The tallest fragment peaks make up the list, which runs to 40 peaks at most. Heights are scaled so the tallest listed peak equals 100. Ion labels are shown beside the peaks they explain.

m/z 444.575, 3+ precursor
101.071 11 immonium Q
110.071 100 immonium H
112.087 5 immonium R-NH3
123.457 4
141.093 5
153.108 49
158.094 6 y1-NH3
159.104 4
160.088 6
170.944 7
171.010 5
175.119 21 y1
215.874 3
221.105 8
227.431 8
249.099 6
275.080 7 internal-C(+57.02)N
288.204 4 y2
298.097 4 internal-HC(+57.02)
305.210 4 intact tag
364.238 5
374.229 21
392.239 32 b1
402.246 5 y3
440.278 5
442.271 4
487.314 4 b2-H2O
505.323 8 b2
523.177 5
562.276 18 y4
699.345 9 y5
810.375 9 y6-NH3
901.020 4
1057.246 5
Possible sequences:
1) (+304.21)-SIQHC(+57.02)NIR - firm
PTMs: an iTRAQ 8-plex tag on the N-terminus and carbamidomethylation on C5
Theoretical neutral mass: 1330.7083 Da
Cleavages seen: 7 of 7
Residues the ladder does not order: none

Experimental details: Sample: Capra hircus. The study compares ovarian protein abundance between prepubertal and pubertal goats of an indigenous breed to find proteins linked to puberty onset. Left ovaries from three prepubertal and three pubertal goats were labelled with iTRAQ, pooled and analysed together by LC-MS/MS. Sample conditions: strain: Anhui white goat; material: ovary; itraq mix: prepubertal and pubertal ovaries. Digest: trypsin. The instrument in this experiment was Q Exactive HF.